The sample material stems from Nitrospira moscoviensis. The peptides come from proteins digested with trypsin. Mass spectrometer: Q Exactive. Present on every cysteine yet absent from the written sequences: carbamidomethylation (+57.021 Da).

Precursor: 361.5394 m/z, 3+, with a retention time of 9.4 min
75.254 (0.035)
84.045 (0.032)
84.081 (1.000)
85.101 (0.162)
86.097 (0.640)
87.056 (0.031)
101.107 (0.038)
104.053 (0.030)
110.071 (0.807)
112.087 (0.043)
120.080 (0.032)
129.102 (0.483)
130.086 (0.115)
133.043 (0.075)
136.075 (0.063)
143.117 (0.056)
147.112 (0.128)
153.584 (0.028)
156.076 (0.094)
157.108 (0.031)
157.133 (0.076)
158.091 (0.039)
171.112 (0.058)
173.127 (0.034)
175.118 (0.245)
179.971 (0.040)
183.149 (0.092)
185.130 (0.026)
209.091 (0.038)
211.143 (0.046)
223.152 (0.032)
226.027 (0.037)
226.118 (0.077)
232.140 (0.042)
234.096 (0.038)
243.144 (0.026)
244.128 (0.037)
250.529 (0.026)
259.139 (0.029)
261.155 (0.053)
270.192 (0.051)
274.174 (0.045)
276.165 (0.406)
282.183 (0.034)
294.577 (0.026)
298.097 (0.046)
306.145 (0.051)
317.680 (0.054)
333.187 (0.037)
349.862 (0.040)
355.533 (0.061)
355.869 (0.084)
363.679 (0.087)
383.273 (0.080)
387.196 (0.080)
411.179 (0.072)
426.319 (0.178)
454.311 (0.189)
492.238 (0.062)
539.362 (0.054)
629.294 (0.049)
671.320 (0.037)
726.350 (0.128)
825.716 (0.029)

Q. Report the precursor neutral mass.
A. Computed: 1081.596 Da. Method: (m/z − 1.00728) × 3.

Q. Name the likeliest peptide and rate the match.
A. RLLAHTDTR - firm, 99%

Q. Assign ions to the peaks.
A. immonium L/I (86.097); immonium H (110.071); immonium R-NH3 (112.087); y1-H2O (157.108); y1-NH3 (158.091); y1 (175.118); y2-NH3 (259.139); b2 (270.192); y2 (276.165); y5-H2O++ (306.145); precursor-H2O+++ (355.533); b3 (383.273); a4 (426.319); b4 (454.311); y4 (492.238); y5 (629.294)

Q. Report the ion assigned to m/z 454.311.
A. You are looking at b4 at m/z 454.311, which corresponds to the first 4 residues (RLLA), charge 1+.

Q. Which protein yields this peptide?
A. Glycine--tRNA ligase alpha subunit (glyQ, A0A0K2GF60), residues 222 to 230.

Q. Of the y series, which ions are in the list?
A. y1, y2, y4 and y5.